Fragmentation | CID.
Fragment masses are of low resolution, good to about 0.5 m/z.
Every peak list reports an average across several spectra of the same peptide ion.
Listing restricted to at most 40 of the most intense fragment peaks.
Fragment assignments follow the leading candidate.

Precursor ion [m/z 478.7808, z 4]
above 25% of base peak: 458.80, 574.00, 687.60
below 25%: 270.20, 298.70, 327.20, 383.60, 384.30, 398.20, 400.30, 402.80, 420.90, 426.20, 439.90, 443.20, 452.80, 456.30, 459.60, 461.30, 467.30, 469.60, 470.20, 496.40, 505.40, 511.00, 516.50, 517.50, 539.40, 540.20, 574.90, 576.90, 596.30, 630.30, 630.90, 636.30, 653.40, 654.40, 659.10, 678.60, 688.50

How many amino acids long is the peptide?
The peptide has 19 residues.

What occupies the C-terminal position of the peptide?
R, arginine.

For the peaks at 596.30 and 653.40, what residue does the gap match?
The spacing comes out at 57.10. That corresponds to glycine (G), residue mass 57.02.

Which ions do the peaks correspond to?
y10++ at 574.00; y13+++ at 458.80; y13++ at 687.60; b5 at 426.20; y12++ at 659.10; y12+++ at 439.90; b8 at 653.40; y7++ at 402.80; b6 at 539.40; y14+++ at 496.40; y11++ at 630.30; y9++ at 516.50; b9++ at 383.60; y11+++ at 420.90; y17+++ at 576.90; b7 at 596.30; b8 13C at 654.40; y4 at 400.30

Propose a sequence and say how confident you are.
1. LAAGILGGLDNIYIKPGAR (confidence 0.99)

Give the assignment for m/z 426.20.
The m/z 426.20 peak is b5, meaning the first 5 residues (LAAGI), charge 1+.

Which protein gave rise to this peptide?
rRNA 2'-O-methyltransferase fibrillarin (fib1, P35551), residues 132 to 150.

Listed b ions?
b5, b6, b7, b8 and b9.